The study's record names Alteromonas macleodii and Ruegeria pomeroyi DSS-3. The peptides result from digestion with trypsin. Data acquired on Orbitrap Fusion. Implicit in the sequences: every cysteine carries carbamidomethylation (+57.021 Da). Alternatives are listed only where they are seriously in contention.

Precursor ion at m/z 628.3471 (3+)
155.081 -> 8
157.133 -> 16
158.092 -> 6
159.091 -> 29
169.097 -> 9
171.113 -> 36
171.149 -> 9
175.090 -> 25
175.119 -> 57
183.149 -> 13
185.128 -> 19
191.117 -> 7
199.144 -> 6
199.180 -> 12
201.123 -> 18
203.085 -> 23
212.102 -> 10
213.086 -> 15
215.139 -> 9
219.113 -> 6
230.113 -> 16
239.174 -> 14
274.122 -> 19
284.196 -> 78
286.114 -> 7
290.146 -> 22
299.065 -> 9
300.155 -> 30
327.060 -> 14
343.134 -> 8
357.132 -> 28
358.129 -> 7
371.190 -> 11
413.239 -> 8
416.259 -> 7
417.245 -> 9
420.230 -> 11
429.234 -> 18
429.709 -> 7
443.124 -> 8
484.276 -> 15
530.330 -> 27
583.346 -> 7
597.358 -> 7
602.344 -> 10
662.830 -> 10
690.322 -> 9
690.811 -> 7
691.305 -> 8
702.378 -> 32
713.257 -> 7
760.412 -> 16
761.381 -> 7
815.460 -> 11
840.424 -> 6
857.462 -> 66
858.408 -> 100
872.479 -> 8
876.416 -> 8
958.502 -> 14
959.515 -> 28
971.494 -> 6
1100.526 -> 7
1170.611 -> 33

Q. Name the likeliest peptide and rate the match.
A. IADIALVTQTPGTGAIWR (confidence 0.90)

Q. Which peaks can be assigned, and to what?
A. a(2)+ 157.133, y(1)-NH3+ 158.092, imm(W) 159.091, y(1)+ 175.119, b(2)+ 185.128, internal TGA-H2O 212.102, internal TGA 230.113, b(3)+ 300.155, internal ADIA 371.190, b(4)+ 413.239, y(8)-H2O++ 420.230, y(8)++ 429.234, b(5)+ 484.276, b(6)+ 597.358, y(5)+ 602.344, y(7)+ 760.412, y(8)+ 857.462, y(9)+ 958.502
Probably mixed in: GILIPAWVDDR (2+, m/z 627.85): b(2)+ 171.113, b(3)+ 284.196, y(2)+ 290.146, y(5)+ 690.322, y(7)+ 858.408, y(8)+ 971.494